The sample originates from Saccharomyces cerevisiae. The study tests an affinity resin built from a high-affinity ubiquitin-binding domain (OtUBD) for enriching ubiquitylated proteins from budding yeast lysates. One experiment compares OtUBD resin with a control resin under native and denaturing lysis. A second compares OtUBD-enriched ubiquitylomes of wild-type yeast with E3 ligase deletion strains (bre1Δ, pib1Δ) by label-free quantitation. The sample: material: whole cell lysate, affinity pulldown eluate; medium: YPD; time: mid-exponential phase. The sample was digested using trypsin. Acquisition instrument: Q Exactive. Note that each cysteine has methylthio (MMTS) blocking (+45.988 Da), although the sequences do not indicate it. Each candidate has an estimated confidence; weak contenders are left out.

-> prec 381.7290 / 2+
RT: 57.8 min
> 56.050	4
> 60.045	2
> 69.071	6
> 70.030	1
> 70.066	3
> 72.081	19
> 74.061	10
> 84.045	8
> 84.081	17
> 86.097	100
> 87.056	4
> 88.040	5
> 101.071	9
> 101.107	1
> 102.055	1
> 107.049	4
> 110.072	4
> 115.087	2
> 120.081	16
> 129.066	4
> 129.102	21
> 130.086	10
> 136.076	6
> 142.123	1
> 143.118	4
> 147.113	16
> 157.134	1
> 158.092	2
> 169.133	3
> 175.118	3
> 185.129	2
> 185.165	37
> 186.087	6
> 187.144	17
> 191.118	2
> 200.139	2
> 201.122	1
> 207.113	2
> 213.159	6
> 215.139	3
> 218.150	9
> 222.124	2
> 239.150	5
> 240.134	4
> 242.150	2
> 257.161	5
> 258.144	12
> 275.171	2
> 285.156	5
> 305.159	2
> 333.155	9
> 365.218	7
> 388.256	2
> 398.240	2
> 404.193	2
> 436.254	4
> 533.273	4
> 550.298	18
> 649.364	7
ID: LVNAFAK
Estimated probability: 0.99
Lower-ranked matches: -
PTMs: none | Formula: C36H59N9O9 | Theoretical neutral mass: 761.4436 Da | Precursor mass error: -0.2 ppm | Explained intensity: 69% | Bond coverage: 6 of 6 | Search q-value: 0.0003 | From protein: E3 ubiquitin-protein ligase TOM1 (TOM1, Q03280) | Position in protein: 1302-1308 | Protein's organism: Saccharomyces cerevisiae
Ion assignments:
> 56.050	4 <n/a>
> 60.045	2 <n/a>
> 69.071	6 <n/a>
> 70.030	1 <n/a>
> 70.066	3 <n/a>
> 72.081	19 <immonium V>
> 74.061	10 <n/a>
> 84.045	8 <n/a>
> 84.081	17 <immonium K-NH3>
> 86.097	100 <immonium L/I>
> 87.056	4 <immonium N>
> 88.040	5 <n/a>
> 101.071	9 <n/a>
> 101.107	1 <immonium K>
> 102.055	1 <n/a>
> 107.049	4 <n/a>
> 110.072	4 <n/a>
> 115.087	2 <n/a>
> 120.081	16 <immonium F>
> 129.066	4 <n/a>
> 129.102	21 <y1-H2O>
> 130.086	10 <y1-NH3>
> 136.076	6 <n/a>
> 142.123	1 <n/a>
> 143.118	4 <n/a>
> 147.113	16 <y1>
> 157.134	1 <n/a>
> 158.092	2 <NA-CO internal>
> 169.133	3 <n/a>
> 175.118	3 <n/a>
> 185.129	2 <n/a>
> 185.165	37 <a2>
> 186.087	6 <NA internal>
> 187.144	17 <n/a>
> 191.118	2 <n/a>
> 200.139	2 <y2-H2O>
> 201.122	1 <y2-NH3>
> 207.113	2 <n/a>
> 213.159	6 <b2>
> 215.139	3 <n/a>
> 218.150	9 <y2>
> 222.124	2 <n/a>
> 239.150	5 <n/a>
> 240.134	4 <n/a>
> 242.150	2 <n/a>
> 257.161	5 <n/a>
> 258.144	12 <n/a>
> 275.171	2 <n/a>
> 285.156	5 <VNA internal>
> 305.159	2 <n/a>
> 333.155	9 <NAF internal>
> 365.218	7 <y3>
> 388.256	2 <n/a>
> 398.240	2 <b4>
> 404.193	2 <NAFA internal>
> 436.254	4 <y4>
> 533.273	4 <y5-NH3>
> 550.298	18 <y5>
> 649.364	7 <y6>